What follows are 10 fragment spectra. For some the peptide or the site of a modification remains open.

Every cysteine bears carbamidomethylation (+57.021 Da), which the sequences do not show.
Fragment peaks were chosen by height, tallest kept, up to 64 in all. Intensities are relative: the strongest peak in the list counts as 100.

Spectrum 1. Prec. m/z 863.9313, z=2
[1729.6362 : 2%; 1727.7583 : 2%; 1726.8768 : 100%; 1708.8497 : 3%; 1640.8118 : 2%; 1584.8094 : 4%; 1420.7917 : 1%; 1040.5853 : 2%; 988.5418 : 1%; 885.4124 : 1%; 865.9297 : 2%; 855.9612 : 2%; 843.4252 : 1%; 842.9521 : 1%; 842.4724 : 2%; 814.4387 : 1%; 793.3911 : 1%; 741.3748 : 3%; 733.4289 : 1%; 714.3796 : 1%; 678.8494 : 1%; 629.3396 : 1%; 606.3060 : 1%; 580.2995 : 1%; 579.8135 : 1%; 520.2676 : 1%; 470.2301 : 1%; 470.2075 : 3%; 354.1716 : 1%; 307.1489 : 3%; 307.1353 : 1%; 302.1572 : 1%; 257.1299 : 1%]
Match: AATGAFTPDRVAVYCK
Assignment confidence: less likely, 30%
Runners-up: other, more likely than not, 70%
Precursor neutral mass: 1725.848 Da
Ion assignments: y_2 307.1489 | b_5-H2O 354.1716 | y_3 470.2075 | b_13++ 629.3396 | y_14 1584.8094

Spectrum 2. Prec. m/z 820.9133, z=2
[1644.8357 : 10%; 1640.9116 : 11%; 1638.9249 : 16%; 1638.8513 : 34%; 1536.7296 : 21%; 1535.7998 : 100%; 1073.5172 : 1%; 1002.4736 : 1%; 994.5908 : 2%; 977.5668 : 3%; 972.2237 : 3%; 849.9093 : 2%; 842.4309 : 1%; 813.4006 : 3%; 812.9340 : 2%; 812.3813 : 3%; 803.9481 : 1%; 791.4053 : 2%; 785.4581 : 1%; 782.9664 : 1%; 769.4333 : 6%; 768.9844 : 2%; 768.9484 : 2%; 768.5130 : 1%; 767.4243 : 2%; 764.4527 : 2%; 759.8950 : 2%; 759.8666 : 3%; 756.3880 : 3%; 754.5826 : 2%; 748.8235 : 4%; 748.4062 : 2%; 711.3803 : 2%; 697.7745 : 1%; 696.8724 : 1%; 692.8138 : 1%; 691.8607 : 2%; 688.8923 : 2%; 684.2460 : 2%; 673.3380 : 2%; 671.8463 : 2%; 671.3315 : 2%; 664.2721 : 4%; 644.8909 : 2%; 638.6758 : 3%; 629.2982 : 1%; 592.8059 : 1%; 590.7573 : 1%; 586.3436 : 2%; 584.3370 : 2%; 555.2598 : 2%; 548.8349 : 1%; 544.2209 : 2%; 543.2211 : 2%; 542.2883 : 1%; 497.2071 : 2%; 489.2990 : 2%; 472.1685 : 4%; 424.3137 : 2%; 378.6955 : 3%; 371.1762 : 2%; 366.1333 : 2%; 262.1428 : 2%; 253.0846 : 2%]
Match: no peptide assigned
Precursor neutral mass: 1639.812 Da

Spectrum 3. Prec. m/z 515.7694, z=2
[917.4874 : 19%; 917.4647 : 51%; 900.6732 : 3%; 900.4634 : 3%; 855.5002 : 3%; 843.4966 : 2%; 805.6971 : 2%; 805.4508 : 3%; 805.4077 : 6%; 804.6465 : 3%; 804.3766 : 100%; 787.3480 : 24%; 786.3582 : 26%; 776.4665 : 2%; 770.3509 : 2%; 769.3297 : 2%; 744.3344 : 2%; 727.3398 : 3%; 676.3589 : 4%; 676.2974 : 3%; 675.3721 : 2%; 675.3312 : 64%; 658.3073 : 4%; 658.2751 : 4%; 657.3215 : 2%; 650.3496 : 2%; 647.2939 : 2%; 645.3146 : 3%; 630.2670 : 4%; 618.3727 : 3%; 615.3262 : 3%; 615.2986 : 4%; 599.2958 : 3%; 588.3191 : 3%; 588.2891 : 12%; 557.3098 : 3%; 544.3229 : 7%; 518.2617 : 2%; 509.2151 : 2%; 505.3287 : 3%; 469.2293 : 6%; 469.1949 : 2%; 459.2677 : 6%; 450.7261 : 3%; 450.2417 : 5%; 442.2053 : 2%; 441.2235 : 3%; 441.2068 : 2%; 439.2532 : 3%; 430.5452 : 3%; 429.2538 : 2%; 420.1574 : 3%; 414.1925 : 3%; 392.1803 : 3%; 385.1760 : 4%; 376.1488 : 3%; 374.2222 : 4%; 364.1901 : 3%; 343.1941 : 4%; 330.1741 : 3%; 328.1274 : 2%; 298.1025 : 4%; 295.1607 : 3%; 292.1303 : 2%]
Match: not identified
Precursor neutral mass: 1029.524 Da

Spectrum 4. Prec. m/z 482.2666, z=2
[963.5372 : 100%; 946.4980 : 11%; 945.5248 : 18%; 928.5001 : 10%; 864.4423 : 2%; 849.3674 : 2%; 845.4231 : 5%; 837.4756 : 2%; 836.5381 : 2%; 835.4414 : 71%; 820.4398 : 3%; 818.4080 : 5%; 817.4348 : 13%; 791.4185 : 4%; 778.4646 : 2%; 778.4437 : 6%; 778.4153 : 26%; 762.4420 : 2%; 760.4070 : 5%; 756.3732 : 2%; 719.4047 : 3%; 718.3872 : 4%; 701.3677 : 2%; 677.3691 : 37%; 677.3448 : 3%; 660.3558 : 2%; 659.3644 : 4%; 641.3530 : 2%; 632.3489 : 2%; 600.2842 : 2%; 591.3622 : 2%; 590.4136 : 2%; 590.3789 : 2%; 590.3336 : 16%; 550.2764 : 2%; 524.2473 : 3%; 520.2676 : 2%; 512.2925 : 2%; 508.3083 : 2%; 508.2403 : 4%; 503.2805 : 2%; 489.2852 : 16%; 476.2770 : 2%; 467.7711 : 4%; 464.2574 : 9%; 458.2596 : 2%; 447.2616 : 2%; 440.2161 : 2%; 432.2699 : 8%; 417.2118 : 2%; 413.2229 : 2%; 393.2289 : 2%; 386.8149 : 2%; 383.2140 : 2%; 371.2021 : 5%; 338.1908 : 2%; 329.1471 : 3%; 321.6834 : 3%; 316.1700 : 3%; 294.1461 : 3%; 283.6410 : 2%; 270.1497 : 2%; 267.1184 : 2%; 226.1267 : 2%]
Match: KGTSTGVSAR
Assignment confidence: almost certain, 99%
Share of listed intensity explained: 64%
Precursor neutral mass: 962.519 Da
Ion assignments: b_3-NH3 270.1497 | y_3-NH3 316.1700 | y_5 489.2852 | y_6 590.3336 | y_7-H2O 659.3644 | y_7 677.3691 | b_8 718.3872 | y_8-H2O 760.4070 | y_8 778.4153 | y_9-H2O 817.4348 | y_9-NH3 818.4080 | y_9 835.4414 | precursor 963.5372

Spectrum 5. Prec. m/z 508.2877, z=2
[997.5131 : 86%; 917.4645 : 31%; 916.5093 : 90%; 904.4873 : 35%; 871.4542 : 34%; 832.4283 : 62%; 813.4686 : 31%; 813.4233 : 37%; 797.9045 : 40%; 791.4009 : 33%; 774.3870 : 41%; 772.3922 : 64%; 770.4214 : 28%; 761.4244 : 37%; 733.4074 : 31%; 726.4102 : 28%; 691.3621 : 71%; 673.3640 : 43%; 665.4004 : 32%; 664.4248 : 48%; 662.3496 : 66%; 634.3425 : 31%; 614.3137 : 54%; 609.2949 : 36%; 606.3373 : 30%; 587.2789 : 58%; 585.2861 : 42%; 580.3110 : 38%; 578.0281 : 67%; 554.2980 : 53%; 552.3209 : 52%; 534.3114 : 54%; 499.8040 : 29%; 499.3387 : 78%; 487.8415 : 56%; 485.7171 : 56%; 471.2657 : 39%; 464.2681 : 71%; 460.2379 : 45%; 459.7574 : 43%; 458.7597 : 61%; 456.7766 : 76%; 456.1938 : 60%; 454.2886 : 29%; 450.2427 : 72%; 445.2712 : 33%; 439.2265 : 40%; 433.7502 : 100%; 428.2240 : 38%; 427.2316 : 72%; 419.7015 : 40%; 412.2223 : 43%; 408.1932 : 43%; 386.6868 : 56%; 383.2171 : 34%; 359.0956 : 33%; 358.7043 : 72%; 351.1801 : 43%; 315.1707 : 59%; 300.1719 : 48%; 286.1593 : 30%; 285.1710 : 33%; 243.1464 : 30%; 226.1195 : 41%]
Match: VNHLYGGKK
Assignment confidence: less likely, 30%
Runners-up: other, more likely than not, 70%
Precursor neutral mass: 1014.561 Da
Ion assignments: b_3 351.1801 | y_8-NH3++ 450.2427 | y_8++ 458.7597 | b_4 464.2681 | y_5 552.3209 | y_6 665.4004 | y_8 916.5093

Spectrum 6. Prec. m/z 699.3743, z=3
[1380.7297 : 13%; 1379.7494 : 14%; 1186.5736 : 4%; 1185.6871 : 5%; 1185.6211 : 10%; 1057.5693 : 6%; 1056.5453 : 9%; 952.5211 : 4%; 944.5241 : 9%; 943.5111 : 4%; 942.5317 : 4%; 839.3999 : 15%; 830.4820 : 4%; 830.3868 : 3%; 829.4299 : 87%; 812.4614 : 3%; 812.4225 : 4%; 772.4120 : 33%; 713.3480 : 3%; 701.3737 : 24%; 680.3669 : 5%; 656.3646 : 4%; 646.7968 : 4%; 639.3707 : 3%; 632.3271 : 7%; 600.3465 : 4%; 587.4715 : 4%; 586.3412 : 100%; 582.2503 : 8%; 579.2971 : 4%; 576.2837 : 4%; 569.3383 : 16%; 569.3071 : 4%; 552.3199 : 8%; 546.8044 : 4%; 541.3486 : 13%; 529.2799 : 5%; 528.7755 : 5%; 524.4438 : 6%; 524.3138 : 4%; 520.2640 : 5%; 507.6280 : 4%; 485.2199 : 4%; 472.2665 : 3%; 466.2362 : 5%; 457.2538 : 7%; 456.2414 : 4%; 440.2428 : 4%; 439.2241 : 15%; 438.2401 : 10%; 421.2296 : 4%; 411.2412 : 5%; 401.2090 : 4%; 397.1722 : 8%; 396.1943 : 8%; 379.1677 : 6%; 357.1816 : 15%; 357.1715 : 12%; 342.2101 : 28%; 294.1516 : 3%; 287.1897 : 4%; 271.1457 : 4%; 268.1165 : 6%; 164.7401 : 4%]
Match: no peptide assigned
Precursor neutral mass: 2095.101 Da

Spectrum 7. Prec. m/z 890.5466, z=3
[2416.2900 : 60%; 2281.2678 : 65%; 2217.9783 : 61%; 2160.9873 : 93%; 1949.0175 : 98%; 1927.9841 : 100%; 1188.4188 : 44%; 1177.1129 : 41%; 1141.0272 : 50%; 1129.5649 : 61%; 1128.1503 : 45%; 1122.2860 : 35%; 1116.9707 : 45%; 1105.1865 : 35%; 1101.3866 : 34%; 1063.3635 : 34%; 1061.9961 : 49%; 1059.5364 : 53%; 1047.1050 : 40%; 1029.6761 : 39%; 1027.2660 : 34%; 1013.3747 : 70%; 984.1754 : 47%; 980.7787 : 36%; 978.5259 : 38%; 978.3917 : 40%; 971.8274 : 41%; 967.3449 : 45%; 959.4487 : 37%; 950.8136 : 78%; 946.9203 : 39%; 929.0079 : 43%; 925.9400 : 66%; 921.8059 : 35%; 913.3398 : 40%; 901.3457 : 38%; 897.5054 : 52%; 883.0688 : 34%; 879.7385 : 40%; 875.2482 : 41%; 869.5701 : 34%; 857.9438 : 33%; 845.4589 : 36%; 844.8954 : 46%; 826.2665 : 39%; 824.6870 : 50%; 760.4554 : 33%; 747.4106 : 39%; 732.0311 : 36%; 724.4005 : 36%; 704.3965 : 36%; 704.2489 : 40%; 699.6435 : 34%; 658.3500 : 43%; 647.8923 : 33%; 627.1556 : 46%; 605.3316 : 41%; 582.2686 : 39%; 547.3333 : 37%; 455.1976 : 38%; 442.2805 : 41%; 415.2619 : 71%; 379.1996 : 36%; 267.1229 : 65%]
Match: no confident match
Precursor neutral mass: 2668.618 Da

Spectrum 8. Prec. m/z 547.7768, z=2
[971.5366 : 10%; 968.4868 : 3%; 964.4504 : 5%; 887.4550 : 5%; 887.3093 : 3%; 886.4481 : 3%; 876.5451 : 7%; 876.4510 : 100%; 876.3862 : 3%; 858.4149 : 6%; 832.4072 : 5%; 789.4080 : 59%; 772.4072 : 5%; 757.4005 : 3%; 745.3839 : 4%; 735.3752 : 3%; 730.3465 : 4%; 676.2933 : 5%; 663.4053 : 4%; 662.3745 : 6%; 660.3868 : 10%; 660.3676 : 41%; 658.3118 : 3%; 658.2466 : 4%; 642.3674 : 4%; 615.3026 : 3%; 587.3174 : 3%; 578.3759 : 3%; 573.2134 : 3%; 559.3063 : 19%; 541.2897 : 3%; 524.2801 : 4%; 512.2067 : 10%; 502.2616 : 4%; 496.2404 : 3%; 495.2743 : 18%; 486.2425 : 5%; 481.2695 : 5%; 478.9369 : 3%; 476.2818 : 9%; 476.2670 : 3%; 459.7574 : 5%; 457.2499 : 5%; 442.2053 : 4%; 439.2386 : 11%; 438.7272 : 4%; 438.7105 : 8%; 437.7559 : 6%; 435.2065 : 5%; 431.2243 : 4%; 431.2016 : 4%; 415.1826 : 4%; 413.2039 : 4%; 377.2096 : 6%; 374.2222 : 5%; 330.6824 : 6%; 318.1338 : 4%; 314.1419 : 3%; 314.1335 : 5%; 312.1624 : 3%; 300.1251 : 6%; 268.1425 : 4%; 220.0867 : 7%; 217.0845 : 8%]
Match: unknown
Precursor neutral mass: 1093.539 Da

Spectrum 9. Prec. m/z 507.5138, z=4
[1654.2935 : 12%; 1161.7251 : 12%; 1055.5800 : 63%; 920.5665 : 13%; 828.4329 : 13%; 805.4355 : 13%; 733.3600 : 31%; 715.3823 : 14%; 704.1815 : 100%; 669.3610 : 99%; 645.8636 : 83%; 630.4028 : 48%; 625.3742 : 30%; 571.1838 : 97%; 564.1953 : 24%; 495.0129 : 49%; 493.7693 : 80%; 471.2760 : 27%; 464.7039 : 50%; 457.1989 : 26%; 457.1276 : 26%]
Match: no peptide assigned
Precursor neutral mass: 2026.026 Da

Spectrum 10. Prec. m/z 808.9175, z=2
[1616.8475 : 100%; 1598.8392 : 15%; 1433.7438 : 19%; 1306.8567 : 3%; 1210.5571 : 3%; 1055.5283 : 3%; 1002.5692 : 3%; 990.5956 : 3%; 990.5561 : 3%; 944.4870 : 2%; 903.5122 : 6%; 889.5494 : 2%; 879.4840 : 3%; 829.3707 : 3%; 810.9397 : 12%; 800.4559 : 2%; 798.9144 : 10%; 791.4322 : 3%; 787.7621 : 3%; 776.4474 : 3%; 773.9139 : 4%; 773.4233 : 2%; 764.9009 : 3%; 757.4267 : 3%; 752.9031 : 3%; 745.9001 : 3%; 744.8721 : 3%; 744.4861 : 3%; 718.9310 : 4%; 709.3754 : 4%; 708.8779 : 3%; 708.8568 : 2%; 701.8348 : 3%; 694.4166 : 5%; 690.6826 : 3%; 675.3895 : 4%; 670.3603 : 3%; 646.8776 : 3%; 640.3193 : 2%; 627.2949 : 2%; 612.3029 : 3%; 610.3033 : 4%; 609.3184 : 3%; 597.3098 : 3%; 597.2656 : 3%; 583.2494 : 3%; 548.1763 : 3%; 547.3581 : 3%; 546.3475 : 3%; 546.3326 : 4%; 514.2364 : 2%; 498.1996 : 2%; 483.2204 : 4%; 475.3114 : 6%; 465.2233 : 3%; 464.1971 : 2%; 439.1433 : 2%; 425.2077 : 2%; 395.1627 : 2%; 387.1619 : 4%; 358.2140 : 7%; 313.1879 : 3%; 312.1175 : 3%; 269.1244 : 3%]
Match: unidentified
Precursor neutral mass: 1615.820 Da

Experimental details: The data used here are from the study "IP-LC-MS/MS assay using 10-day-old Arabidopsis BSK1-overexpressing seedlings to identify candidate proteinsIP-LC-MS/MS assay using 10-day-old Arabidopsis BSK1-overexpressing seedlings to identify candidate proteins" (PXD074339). The sample was sourced from Arabidopsis thaliana. Recorded for this sample: material: seedlings; time: 10 days; extract: anti-GFP immunoprecipitation. The digest was prepared with trypsin. Fragment spectra were generated by CID and measured on timsTOF Pro.